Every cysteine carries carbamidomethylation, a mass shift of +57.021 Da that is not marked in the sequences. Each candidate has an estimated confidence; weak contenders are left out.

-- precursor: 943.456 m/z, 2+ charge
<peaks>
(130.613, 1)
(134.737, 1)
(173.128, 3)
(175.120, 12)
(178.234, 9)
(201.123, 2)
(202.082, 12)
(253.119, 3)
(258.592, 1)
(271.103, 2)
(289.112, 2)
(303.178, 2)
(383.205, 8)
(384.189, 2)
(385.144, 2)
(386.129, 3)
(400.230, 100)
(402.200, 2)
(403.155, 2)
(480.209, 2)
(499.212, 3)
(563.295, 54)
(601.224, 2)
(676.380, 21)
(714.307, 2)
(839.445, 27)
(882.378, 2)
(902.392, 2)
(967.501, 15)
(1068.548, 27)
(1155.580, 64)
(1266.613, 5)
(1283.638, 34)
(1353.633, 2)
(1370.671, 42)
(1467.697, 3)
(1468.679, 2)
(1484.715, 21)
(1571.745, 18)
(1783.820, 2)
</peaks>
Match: LSNSNSQSTQYLYPQR
Confidence in the match: secure, 99%
Modified residues: none
Monoisotopic mass: 1884.8966 Da
Explained intensity: 95%
Bonds covered: 14 of 15
Observed mass: 1884.897 Da
Assignments:
mz,ion
173.128,a(2)
175.120,y(1)
201.123,b(2)
202.082,internal SN
271.103,internal SNS-H2O
289.112,internal SNS
303.178,y(2)
383.205,y(3)-NH3
384.189,b(4)-H2O
400.230,y(3)
402.200,b(4)
403.155,internal SNSN
480.209,internal STQY
499.212,b(5)-NH3
563.295,y(4)
676.380,y(5)
714.307,b(7)-NH3
839.445,y(6)
902.392,b(9)-NH3
967.501,y(7)
1068.548,y(8)
1155.580,y(9)
1266.613,y(10)-NH3
1283.638,y(10)
1353.633,y(11)-NH3
1370.671,y(11)
1467.697,y(12)-NH3
1468.679,b(13)-H2O
1484.715,y(12)
1571.745,y(13)

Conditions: Species listed for the study: Spodoptera frugiperda and Trichoplusia ni. Sample conditions: strain: High Five; material: cells; extract: tryptic peptides, high pH reversed-phase prefractionated; method: MaxQuant Andromeda peak list, HCD FTMS. The digest was prepared with trypsin. The peak lists were processed by MaxQuant, which moves fragments of known charge to their 1+ m/z.